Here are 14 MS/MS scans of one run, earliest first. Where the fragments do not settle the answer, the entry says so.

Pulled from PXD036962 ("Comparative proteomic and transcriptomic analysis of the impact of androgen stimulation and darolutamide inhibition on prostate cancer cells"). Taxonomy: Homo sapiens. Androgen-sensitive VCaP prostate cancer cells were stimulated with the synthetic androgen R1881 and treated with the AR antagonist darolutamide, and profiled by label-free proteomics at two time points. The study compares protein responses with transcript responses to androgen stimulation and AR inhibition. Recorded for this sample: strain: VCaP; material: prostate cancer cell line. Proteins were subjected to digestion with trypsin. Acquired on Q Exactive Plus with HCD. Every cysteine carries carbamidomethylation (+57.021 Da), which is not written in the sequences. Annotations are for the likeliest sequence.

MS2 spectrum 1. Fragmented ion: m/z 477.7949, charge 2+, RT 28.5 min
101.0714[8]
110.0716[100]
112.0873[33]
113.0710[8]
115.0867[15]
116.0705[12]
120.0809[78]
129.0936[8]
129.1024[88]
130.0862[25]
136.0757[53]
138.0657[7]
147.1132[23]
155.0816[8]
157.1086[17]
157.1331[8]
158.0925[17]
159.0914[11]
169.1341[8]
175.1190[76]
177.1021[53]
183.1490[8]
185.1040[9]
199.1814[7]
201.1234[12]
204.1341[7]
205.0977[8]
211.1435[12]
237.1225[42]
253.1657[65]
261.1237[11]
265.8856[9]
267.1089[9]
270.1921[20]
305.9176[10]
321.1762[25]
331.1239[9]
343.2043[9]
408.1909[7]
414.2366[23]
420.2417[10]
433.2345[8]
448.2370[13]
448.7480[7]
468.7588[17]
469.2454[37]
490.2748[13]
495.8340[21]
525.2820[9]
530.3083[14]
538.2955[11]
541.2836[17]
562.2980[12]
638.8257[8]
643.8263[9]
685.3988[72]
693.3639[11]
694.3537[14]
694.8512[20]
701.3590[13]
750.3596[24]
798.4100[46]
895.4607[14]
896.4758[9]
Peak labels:
175.12,y(1) +R
685.40,y(6)
343.20,y(6)^2
270.19,b(2) +LR
157.11,y(1)-H2O
158.09,y(1)-NH3
253.17,b(2)-NH3
112.09,imm(R-NH3)
Likeliest peptide: LRPIVSNR
Assignment confidence: favoured
Neutral mass: 953.575 Da

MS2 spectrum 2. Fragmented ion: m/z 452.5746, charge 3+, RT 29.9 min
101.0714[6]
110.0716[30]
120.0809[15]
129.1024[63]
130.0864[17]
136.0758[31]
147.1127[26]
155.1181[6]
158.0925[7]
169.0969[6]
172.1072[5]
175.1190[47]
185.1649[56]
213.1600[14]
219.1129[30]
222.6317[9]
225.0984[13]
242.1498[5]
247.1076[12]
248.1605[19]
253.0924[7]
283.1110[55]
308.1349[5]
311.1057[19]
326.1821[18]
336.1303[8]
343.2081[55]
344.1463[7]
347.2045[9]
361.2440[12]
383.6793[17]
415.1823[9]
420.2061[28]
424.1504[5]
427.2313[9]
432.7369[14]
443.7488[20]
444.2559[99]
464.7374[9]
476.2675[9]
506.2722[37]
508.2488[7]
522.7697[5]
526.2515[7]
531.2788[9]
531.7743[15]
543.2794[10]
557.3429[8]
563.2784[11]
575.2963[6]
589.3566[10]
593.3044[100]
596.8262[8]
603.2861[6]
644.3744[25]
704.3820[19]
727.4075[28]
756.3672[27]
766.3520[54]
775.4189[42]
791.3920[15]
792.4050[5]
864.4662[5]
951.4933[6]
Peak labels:
175.12,y(1) +R
347.20,y(3) +AT
444.26,y(4) +P
222.63,y(4)^2
557.34,y(5) +L
644.37,y(6) +S
464.74,y(8)^2 +HM[Oxidation]
508.25,y(9)^2 +S
213.16,b(2) +VL
158.09,y(1)-NH3
427.23,y(4)-NH3
727.41,y(7)-CH4SO
864.47,y(8)-CH4SO
432.74,y(8)-CH4SO^2
563.28,y(10)-H2O^2
531.77,b(10)-H2O^2
185.16,a(2)
101.07,imm(Q)
110.07,imm(H)
Likeliest peptide: VLQSHM[Oxidation]SLPATR
Assignment confidence: secure
Bond coverage: 8 of 11
Neutral mass: 1354.702 Da
Likely interfering peptide: M[Oxidation]YSYPAR (2+), giving b(2) 311.11, y(3) 343.21, y(4) 506.27, y(5) 593.30, y(6) 756.37

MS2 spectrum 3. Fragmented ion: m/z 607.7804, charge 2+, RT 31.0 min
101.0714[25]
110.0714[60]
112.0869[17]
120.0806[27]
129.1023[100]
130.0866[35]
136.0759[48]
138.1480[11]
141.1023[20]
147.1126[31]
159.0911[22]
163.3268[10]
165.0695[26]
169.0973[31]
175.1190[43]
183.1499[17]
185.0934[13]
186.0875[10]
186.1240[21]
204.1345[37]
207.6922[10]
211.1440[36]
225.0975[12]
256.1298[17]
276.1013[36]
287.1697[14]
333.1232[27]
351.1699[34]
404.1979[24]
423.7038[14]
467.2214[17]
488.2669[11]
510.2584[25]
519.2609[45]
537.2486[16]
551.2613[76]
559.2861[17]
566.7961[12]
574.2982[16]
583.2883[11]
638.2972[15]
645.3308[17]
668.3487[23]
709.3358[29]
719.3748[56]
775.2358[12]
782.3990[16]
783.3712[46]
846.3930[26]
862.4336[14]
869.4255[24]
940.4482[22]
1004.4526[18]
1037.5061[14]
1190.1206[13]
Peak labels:
147.11,y(1) +K
351.17,y(3) +GM[Oxidation]
783.37,y(7)
276.10,b(2) +M[Oxidation]Q
333.12,b(3) +G
129.10,y(1)-H2O
130.09,y(1)-NH3
287.17,y(3)-CH4SO
404.20,y(4)-H2O
719.37,y(7)-CH4SO
1004.45,b(10)-CH4SO
101.07,imm(Q)
136.08,imm(Y)
Likeliest peptide: M[Oxidation]QGVPYTAGM[Oxidation]K
Assignment confidence: secure
Bond coverage: 5 of 10
Neutral mass: 1213.546 Da
Likely interfering peptide: LPASHATWM[Oxidation]GK (2+), giving y(2) 204.13, b(2) 211.14, y(4) 537.25, y(5) 638.30, y(6) 709.34, y(7) 846.39

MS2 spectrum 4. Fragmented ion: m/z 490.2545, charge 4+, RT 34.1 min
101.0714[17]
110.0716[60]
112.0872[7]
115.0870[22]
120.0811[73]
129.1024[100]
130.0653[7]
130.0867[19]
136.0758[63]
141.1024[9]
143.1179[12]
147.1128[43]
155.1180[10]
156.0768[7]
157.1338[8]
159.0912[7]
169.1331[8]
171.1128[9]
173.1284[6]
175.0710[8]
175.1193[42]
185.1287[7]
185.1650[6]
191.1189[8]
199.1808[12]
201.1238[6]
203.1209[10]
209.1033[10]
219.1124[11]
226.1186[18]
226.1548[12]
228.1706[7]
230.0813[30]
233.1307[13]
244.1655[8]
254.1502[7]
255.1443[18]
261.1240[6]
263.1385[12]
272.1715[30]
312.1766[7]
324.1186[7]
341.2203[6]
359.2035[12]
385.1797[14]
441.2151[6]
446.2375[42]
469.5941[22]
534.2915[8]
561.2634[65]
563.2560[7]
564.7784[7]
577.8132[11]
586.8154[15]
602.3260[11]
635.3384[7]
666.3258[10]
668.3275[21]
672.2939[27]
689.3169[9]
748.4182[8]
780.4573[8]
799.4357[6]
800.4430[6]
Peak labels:
175.12,y(1) +R
272.17,y(2) +P
359.20,y(3) +S
446.24,y(4) +S
561.26,y(5) +D
689.32,y(6) +Q
226.15,b(2) +KP
586.82,b(11)^2
635.34,b(12)^2 +P
255.14,y(2)-NH3
672.29,y(6)-NH3
385.18,y(7)-NH3^2
534.29,b(10)-H2O^2
577.81,b(11)-H2O^2
101.07,imm(Q)
112.09,imm(R-NH3)
120.08,imm(F)
Likeliest peptide: KPEKPLFSSASPQDSSPR
Assignment confidence: probable
Bond coverage: 8 of 17
Neutral mass: 1956.989 Da

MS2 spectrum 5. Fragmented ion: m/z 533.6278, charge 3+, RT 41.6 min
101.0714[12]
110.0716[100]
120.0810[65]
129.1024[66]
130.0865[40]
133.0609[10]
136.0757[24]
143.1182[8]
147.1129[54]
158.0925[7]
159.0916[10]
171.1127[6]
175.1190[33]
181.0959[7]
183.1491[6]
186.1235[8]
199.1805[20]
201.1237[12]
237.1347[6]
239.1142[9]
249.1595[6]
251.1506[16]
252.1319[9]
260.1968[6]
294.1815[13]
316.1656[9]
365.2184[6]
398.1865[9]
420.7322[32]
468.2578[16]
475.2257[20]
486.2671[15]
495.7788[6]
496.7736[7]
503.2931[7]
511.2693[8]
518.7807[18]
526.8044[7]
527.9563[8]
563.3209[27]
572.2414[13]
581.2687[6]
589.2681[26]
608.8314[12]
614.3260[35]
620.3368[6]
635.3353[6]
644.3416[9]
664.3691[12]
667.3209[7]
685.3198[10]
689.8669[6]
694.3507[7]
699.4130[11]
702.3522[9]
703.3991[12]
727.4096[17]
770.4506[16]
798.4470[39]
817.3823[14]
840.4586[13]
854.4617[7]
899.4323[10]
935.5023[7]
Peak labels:
147.11,y(1) +K
294.18,y(2) +F
365.22,y(3) +A
563.32,y(5) +PT
664.37,y(6) +T
486.27,b(4)
614.33,b(5) +Q
727.41,b(6) +L
798.45,b(7) +A
935.50,b(8) +H
468.26,b(8)^2
518.78,b(9)^2 +T
129.10,y(1)-H2O
130.09,y(1)-NH3
608.83,b(11)-H2O^2
644.34,b(12)-H2O^2
699.41,a(6)
770.45,a(7)
527.96,precursor-NH3^3
201.12,internal LS
239.11,internal HT
101.07,imm(Q)
110.07,imm(H)
120.08,imm(F)
Likeliest peptide: RLSEQLAHTPTAFK
Assignment confidence: secure
Bond coverage: 9 of 13
Neutral mass: 1597.862 Da
Likely interfering peptide: LHM[Oxidation]LSSVDLNGQDR (3+), giving y(1) 175.12, b(2) 251.15, b(3) 398.19, y(4) 475.23, b(4) 511.27, y(5) 589.27, y(6) 702.35, y(7) 817.38, b(8) 899.43

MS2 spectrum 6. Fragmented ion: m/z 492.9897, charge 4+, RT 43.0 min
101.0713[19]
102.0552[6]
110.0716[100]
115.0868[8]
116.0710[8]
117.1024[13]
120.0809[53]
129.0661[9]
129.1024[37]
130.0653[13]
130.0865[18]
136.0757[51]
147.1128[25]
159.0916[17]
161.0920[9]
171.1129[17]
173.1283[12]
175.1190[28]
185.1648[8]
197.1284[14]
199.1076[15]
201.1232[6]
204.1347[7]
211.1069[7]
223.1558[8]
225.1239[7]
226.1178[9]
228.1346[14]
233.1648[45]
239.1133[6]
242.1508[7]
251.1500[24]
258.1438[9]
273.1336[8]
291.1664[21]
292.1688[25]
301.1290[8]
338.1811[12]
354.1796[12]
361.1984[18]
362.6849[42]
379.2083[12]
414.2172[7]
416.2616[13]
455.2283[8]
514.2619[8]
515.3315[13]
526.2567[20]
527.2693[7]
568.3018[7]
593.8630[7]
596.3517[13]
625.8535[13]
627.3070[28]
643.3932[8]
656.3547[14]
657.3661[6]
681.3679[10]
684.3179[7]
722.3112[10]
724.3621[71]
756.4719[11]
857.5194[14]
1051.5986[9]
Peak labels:
147.11,y(1) +K
656.35,y(5)
684.32,y(11)^2
129.10,y(1)-H2O
130.09,y(1)-NH3
258.14,y(2)-NH3
161.09,a(2)
338.18,internal SLH
101.07,imm(Q)
102.06,imm(E)
110.07,imm(H)
120.08,imm(F)
136.08,imm(Y)
Likeliest peptide: TSLHYPESFNHPFHQK
Assignment confidence: uncertain
Neutral mass: 1967.930 Da

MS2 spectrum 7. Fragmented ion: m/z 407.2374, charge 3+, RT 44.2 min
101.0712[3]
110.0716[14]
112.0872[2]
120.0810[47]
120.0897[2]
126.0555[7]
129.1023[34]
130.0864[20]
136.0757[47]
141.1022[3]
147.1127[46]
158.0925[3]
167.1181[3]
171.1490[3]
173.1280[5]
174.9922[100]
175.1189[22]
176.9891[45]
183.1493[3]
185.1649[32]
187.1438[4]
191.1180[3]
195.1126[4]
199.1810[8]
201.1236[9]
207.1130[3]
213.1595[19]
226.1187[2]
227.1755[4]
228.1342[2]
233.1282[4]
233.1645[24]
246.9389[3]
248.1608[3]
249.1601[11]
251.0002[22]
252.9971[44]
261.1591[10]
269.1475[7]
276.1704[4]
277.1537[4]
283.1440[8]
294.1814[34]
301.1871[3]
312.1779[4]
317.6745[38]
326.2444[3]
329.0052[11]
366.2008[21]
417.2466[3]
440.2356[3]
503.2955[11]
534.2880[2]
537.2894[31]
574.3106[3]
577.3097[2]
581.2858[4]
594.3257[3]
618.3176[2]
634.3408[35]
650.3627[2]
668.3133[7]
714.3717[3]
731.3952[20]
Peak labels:
175.12,y(1) +R
312.18,y(2) +H
440.24,y(3) +Q
537.29,y(4) +P
269.15,y(4)^2
634.34,y(5) +P
317.67,y(5)^2
731.40,y(6) +P
366.20,y(6)^2
213.16,b(2) +VL
326.24,b(3) +L
158.09,y(1)-NH3
714.37,y(6)-NH3
185.16,a(2)
101.07,imm(Q)
110.07,imm(H)
112.09,imm(R-NH3)
136.08,imm(Y)
Likeliest peptide: VLLYPPPQHR
Assignment confidence: secure
Bond coverage: 8 of 9
Neutral mass: 1218.690 Da

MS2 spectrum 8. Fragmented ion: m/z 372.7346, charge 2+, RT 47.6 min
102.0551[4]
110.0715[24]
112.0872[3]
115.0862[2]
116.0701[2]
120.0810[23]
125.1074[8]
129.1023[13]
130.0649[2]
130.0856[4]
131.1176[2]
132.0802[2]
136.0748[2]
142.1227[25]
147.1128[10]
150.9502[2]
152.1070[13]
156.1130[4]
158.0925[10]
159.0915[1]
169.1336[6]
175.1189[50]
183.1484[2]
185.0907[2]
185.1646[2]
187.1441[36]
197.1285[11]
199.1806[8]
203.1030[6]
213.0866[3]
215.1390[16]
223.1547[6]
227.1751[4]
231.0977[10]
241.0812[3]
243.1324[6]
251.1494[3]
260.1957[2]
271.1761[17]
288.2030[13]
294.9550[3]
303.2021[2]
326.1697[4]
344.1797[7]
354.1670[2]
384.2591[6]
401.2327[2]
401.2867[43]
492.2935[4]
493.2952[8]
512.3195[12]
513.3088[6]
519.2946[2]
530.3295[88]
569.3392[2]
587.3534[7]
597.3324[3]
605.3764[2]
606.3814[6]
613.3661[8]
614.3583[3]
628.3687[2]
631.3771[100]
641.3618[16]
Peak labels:
147.11,y(1) +K
530.33,y(5)
631.38,y(6) +T
215.14,b(2) +LT
129.10,y(1)-H2O
130.09,y(1)-NH3
384.26,y(4)-H2O
513.31,y(5)-NH3
613.37,y(6)-H2O
614.36,y(6)-NH3
197.13,b(2)-H2O
326.17,b(3)-NH3
187.14,a(2)
Likeliest peptide: LTQGVVK
Assignment confidence: uncertain
Neutral mass: 743.455 Da

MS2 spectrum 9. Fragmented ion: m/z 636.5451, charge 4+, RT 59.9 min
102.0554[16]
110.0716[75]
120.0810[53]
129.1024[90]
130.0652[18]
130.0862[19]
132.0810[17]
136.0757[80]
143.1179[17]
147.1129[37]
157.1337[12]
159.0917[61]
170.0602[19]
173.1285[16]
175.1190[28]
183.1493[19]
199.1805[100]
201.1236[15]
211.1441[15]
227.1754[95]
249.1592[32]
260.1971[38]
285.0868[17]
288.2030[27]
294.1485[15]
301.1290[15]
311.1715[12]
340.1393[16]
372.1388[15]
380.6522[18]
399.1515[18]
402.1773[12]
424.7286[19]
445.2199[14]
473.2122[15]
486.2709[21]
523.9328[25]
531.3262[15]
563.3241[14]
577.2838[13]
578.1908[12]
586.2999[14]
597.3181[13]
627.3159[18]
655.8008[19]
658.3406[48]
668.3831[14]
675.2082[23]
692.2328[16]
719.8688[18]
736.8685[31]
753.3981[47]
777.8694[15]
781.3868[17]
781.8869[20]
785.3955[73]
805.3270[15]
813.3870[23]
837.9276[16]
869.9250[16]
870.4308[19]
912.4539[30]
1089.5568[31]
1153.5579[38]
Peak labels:
147.11,y(1) +K
294.15,y(2) +M[Oxidation]
627.32,y(5) +YGL
870.43,y(7) +KD
1153.56,y(10) +PAD
577.28,y(10)^2
777.87,y(13)^2 +TYH
813.39,y(14)^2 +A
869.93,y(15)^2 +L
578.19,b(4)
692.23,b(5) +N
805.33,b(6) +I
129.10,y(1)-H2O
130.09,y(1)-NH3
1089.56,y(10)-CH4SO
781.39,y(14)-CH4SO^2
837.93,y(15)-CH4SO^2
675.21,b(5)-NH3
402.18,internal TYH
473.21,internal ATYH
102.06,imm(E)
110.07,imm(H)
136.08,imm(Y)
159.09,imm(W)
781.89,y(14)-CH4SO^2+i
Likeliest peptide: WDEM[Oxidation]NILATYHPADKDYGLM[Oxidation]K
Assignment confidence: secure
Bond coverage: 10 of 20
Neutral mass: 2542.151 Da

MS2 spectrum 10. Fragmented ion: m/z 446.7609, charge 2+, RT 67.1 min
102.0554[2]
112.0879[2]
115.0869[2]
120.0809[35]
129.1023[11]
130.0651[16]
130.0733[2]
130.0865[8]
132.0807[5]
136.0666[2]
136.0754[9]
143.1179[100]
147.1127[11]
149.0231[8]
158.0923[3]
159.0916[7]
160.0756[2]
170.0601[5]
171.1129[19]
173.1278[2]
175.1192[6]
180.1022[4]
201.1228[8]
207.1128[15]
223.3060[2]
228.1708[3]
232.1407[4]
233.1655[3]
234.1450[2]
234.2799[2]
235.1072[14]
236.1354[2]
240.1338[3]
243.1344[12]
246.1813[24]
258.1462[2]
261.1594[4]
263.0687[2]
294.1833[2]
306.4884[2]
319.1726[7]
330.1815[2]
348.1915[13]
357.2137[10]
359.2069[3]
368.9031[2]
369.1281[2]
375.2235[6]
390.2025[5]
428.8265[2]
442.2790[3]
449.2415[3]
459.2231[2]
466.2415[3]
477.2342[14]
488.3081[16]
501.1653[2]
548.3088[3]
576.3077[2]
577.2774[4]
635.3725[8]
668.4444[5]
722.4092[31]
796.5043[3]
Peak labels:
147.11,y(1) +K
246.18,y(2) +V
375.22,y(3) +E
488.31,y(4) +L
635.37,y(5) +F
722.41,y(6) +S
171.11,b(2) +GL
258.15,b(3) +S
129.10,y(1)-H2O
130.09,y(1)-NH3
228.17,y(2)-H2O
357.21,y(3)-H2O
240.13,b(3)-H2O
143.12,a(2)
173.13,internal LS-CO
201.12,internal LS
207.11,internal SF-CO
233.17,internal FL-CO
235.11,internal SF
243.13,internal LE
261.16,internal FL
330.18,internal LSF-H2O
348.19,internal LSF
390.20,internal FLE
477.23,internal SFLE
102.06,imm(E)
120.08,imm(F)
Likeliest peptide: GLSFLEVK
Assignment confidence: secure
Bond coverage: 6 of 7
Neutral mass: 891.507 Da

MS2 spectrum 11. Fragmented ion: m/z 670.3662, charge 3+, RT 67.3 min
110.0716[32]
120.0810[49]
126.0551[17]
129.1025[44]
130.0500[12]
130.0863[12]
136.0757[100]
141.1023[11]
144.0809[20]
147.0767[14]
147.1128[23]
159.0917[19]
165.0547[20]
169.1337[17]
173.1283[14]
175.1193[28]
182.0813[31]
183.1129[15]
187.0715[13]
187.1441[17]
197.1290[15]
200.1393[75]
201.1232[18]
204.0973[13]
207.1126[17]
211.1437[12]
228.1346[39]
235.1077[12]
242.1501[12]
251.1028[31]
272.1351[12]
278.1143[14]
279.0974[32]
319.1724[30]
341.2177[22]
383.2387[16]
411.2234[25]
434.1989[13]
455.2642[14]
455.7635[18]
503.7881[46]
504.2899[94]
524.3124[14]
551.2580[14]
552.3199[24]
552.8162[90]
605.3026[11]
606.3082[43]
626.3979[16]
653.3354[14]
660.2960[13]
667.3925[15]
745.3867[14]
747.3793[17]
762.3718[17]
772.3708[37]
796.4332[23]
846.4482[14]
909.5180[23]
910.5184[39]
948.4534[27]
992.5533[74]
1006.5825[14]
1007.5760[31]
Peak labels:
147.11,y(1) +K
383.24,y(3) +HV
667.39,y(6) +GNI
796.43,y(7) +E
992.55,y(9) +PV
228.13,b(2) +NL
341.22,b(3) +I
129.10,y(1)-H2O
130.09,y(1)-NH3
200.14,a(2)
110.07,imm(H)
136.08,imm(Y)
Likeliest peptide: NLIQSAYNLPVEGNIHVK
Assignment confidence: probable
Bond coverage: 7 of 17
Neutral mass: 2008.077 Da

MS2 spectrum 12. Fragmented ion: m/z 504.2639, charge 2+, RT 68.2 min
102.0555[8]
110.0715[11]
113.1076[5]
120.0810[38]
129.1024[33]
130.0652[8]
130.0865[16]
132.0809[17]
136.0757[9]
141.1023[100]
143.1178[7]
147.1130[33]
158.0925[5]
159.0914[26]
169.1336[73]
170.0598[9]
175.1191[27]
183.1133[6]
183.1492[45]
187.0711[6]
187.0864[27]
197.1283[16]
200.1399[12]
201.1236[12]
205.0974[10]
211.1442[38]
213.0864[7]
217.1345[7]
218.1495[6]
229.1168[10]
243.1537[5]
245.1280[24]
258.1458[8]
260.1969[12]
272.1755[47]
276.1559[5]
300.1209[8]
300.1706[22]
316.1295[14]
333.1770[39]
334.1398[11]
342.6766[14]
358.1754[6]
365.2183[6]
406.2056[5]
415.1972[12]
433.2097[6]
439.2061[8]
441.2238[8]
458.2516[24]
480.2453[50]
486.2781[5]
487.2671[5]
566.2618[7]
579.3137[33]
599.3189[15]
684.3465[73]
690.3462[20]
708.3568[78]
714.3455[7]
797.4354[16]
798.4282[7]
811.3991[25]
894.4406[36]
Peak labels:
147.11,y(1) +K
276.16,y(2) +E
333.18,y(3) +G
480.25,y(4) +F
579.31,y(5) +V
708.36,y(6) +E
894.44,y(7) +W
300.17,b(2) +LW
129.10,y(1)-H2O
130.09,y(1)-NH3
258.15,y(2)-H2O
690.35,y(6)-H2O
439.21,y(7)-NH3^2
272.18,a(2)
316.13,internal FGE-H2O
334.14,internal FGE
415.20,internal WEV
433.21,internal EVFG
102.06,imm(E)
120.08,imm(F)
159.09,imm(W)
Likeliest peptide: LWEVFGEK
Assignment confidence: secure
Bond coverage: 7 of 7
Neutral mass: 1006.513 Da

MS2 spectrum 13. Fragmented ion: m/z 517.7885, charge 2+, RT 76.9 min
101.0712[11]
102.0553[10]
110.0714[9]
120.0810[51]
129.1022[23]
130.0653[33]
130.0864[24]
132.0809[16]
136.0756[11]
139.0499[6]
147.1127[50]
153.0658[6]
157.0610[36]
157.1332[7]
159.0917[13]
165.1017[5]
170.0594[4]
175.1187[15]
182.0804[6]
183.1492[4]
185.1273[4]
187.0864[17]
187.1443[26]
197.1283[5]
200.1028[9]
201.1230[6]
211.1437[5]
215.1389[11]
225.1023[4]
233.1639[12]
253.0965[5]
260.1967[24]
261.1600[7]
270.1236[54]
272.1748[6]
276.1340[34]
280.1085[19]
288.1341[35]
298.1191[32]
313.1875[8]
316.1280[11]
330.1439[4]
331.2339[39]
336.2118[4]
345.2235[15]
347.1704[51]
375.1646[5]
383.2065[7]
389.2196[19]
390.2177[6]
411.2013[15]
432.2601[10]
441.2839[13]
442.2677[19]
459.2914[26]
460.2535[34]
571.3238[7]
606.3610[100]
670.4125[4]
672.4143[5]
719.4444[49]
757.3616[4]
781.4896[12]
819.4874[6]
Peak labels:
147.11,y(1) +K
260.20,y(2) +I
331.23,y(3) +A
459.29,y(4) +Q
606.36,y(5) +F
719.44,y(6) +I
316.13,b(2) +EW
129.10,y(1)-H2O
130.09,y(1)-NH3
441.28,y(4)-H2O
442.27,y(4)-NH3
298.12,b(2)-H2O
411.20,b(3)-H2O
757.36,b(6)-H2O
102.06,a(1)
288.13,a(2)
157.13,internal AI-CO
185.13,internal AI
200.10,internal QA
233.16,internal IF-CO
261.16,internal IF
276.13,internal FQ
313.19,internal QAI
347.17,internal FQA
389.22,internal IFQ
460.25,internal IFQA
101.07,imm(Q)
120.08,imm(F)
159.09,imm(W)
Likeliest peptide: EWIFQAIK
Assignment confidence: secure
Bond coverage: 6 of 7
Neutral mass: 1033.562 Da

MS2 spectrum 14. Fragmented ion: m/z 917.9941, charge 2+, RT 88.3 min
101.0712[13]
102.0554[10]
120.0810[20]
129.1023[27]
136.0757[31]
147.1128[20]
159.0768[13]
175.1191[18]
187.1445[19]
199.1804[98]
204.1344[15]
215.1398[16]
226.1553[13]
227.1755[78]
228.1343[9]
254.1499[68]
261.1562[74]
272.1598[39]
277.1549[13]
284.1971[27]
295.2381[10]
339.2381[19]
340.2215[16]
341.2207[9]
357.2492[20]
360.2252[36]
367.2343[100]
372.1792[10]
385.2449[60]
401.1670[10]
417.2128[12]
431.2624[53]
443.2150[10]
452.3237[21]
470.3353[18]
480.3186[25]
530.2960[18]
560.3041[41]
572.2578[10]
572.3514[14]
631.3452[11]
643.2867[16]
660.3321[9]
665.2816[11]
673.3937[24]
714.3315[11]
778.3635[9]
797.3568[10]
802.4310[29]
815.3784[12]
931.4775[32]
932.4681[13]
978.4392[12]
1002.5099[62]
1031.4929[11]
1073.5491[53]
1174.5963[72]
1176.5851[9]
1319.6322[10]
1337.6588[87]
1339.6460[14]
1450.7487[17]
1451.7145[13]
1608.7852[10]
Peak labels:
147.11,y(1) +K
204.13,y(2) +G
261.16,y(3) +G
360.23,y(4) +V
431.26,y(5) +A
560.30,y(6) +E
673.39,y(7) +I
802.43,y(8) +E
931.48,y(9) +E
1002.51,y(10) +A
1073.55,y(11) +A
1174.60,y(12) +T
1337.66,y(13) +Y
1450.75,y(14) +I
227.18,b(2) +LL
284.20,b(3) +G
385.24,b(4) +T
129.10,y(1)-H2O
660.33,y(13)-H2O^2
367.23,b(4)-H2O
480.32,b(5)-H2O
199.18,a(2)
357.25,a(4)
159.08,internal GT
187.14,internal TI-CO
215.14,internal TI
228.13,internal AVG
254.15,internal LGT-H2O
272.16,internal LGT
277.15,internal IY
372.18,internal EEI
401.17,internal AAEE
443.22,internal AEEI
102.06,imm(E)
136.08,imm(Y)
Likeliest peptide: LLGTIYTAAEEIEAVGGK
Assignment confidence: secure
Bond coverage: 16 of 17
Neutral mass: 1833.974 Da